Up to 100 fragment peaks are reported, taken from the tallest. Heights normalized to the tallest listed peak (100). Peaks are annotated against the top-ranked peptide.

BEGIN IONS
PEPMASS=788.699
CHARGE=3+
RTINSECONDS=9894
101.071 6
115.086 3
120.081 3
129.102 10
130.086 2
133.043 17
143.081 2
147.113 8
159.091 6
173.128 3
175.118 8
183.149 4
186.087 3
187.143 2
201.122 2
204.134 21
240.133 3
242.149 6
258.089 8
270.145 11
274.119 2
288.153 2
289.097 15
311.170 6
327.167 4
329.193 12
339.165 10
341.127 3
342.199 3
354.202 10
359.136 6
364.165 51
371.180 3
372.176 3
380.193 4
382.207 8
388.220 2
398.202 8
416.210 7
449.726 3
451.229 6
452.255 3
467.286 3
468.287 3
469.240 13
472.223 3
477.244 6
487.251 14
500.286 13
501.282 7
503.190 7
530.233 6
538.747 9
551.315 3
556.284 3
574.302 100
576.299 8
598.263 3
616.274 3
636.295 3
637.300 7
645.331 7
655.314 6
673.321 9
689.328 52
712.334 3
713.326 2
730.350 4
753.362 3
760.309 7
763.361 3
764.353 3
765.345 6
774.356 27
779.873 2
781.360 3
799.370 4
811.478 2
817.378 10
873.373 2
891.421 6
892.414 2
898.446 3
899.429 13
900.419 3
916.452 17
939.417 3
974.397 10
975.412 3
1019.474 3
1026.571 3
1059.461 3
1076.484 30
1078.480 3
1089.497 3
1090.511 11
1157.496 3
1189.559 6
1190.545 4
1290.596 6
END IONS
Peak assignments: y5 574.302, y6 689.328, y3 364.165, y9 1076.484, y13^2 774.356, y2 204.134, y8 916.452, C(cam) immonium 133.043, internal C[Carbamidomethyl]Q 289.097, b6 487.251, b6-18 469.240, y8-17 899.429, b3-18 270.145, b9 817.378, y1-18 129.102, y9^2 538.747, b7 673.321, b5-18 398.202, y1 147.113, internal PC[Carbamidomethyl] 258.089, internal C[Carbamidomethyl]QVD 503.190, b5 416.210, y11-17^2 637.300, internal PC[Carbamidomethyl]TLC[Carbamidomethyl]Q 760.309, a7 645.331, y13-18^2 765.345, y10 1189.559, y9-17^2 530.233, y4 477.244, W immonium 159.091, internal PC[Carbamidomethyl]T 359.136, Q immonium 101.071, y11 1290.596, b7-18 655.314, internal LGA 242.149, b4-18 327.167, b9-18 799.370, b8 730.350, y8-18 898.446, b12-18 1157.496, y16^2 939.417, internal AA-28 115.086, internal SL-28 173.128, internal PC[Carbamidomethyl]TL 472.223, internal PC[Carbamidomethyl]T-18 341.127, b8-18 712.334, y9-17 1059.461, y8-18^2 449.726, internal AA 143.081, internal SL 201.122, internal LC[Carbamidomethyl] 274.119, y1-17 130.086, b3 288.153, a5 388.220
Best hit: SSLGAAWGSPC[Carbamidomethyl]TLC[Carbamidomethyl]QVDPIC[Carbamidomethyl]GK (confidence 0.99)
Monoisotopic mass: 2363.0708 Da
Share of listed intensity explained: 74%
Taxon: Homo sapiens
Precursor neutral mass: 2363.075 Da
Residues the ladder does not order: S1-L3, G4-A5, P10-C11, Q15-V16

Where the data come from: The sample is from Homo sapiens. The sample: material: colorectal tissue, microdissected cells (FFPE); clinical group: adenoma. The experiment used HCD for fragmentation.